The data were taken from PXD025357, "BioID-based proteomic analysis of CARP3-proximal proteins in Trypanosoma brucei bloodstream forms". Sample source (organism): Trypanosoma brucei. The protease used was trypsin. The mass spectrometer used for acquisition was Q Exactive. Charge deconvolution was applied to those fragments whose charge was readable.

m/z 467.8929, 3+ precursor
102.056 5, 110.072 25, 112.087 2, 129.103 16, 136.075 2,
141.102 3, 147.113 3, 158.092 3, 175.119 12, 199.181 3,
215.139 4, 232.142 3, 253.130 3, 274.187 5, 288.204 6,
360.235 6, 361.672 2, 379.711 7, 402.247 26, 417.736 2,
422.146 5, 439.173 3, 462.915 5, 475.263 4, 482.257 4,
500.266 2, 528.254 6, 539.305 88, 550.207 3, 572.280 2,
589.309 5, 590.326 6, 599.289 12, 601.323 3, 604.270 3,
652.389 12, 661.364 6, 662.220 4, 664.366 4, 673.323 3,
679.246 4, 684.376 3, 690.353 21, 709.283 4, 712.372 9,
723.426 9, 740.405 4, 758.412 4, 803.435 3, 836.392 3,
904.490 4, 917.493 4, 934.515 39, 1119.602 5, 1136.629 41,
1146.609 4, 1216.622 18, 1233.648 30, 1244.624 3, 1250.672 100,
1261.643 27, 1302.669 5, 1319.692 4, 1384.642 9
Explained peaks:
- 175.119: y1
- 274.187: y2
- 402.247: y3
- 539.305: y4
- 652.389: y5
- 723.426: y6
- 1136.629: y9
- 1250.672: y10
- 422.146: b3
- 550.207: b4
- 679.246: b5
- 158.092: y1-NH3
- 417.736: y7-H2O(2+)
- 482.257: y8-NH3(2+)
- 1119.602: y9-NH3
- 1233.648: y10-NH3
- 662.220: b5-NH3
- 528.254: int. NRQE
- 102.056: imm E
- 110.072: imm H
- 112.087: imm R-NH3
Likeliest peptide: C[Trioxidation]NRQEAIHQVR
Confidence: highly likely, 90%
Chemical formula: C54H92N22O20S
Precursor error: -0.7 ppm
Intensity explained: 58%
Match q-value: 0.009
Neutral mass: 1400.657 Da
Stretches of unproven order: none